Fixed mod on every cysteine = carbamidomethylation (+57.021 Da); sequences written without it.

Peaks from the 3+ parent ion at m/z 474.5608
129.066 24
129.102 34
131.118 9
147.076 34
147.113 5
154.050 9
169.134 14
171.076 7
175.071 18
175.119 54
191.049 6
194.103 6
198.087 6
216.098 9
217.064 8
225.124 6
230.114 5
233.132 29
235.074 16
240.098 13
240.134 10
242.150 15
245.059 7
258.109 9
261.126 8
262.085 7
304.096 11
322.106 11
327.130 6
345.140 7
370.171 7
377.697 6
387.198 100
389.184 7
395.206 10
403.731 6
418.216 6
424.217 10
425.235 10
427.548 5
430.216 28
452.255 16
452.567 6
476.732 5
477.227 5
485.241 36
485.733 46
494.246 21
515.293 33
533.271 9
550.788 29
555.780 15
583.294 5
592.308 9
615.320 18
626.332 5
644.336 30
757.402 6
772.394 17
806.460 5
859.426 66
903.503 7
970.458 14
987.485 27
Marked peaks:
147.076: a2
175.071: b2
175.119: y1
194.103: y3²⁺
198.087: int(QS-H2O)
216.098: int(QS)
217.064: int(SM[Oxidation]-H2O)
233.132: int(M[Oxidation]I-CO)
235.074: int(SM[Oxidation])
242.150: int(IQ)
258.109: b3-CH4SO
261.126: int(M[Oxidation]I)
304.096: b3-H2O
322.106: b3
327.130: int(SQE-H2O)
345.140: int(SQE)
370.171: y3-NH3
377.697: y6-H2O²⁺
387.198: y3
389.184: int(M[Oxidation]IQ)
430.216: y7²⁺
485.241: y8-H2O²⁺
485.733: y8-NH3²⁺
494.246: y8²⁺
515.293: y4
550.788: y9²⁺
626.332: y5-H2O
644.336: y5
772.394: y6
859.426: y7
970.458: y8-NH3
987.485: y8
First choice: SSM[Oxidation]IQSQEKPDR 99%
Mods: oxidation on M3; Formula: C56H96N18O23S; Intensity explained: 70%; Bond coverage: 9 of 11; Source protein: Aspartate--tRNA ligase, cytoplasmic (DARS1, P14868); Protein positions: 32-43; Neutral mass: 1420.661 Da

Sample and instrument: The sample material stems from Homo sapiens. The fragmentation method was HCD.